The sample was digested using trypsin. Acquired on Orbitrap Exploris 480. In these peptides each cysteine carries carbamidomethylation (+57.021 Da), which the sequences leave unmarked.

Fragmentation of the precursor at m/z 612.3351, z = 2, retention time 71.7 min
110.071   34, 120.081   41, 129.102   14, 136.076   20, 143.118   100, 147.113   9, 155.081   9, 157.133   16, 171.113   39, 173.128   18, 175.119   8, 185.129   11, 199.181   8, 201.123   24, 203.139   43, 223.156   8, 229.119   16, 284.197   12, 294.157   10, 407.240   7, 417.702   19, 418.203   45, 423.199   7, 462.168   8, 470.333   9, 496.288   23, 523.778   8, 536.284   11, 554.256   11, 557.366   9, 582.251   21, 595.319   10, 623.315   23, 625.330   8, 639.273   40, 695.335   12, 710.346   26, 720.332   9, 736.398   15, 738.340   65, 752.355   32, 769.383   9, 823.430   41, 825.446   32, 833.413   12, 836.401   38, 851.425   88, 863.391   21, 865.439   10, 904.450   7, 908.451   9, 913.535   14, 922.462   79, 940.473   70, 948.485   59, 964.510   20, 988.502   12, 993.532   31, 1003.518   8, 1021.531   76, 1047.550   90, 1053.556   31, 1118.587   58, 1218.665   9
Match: GLIDSLEHGVLA (99%)
PTMs: none
Molecular formula: C54H90N14O18
Mass error: -0.1 ppm
Bonds covered: 8 of 11
Specificity: one end was not made by the enzyme
Stretches of unproven order: G1-L2, S5-L6, L11-A12
Matched peaks: 143.118 a2; 922.462 b9; 1021.531 b10; 940.473 y9; 203.139 y2; 171.113 b2; 110.071 immonium H; 825.446 y8; 993.532 a10; 1053.556 y10; 496.288 y5; 284.197 b3; 185.129 y2-H2O; 865.439 b8; 294.157 int(HGV); 625.330 y6; 1003.518 b10-H2O; 904.450 b9-H2O; 407.240 int(HGVL); 423.199 int(EHGV)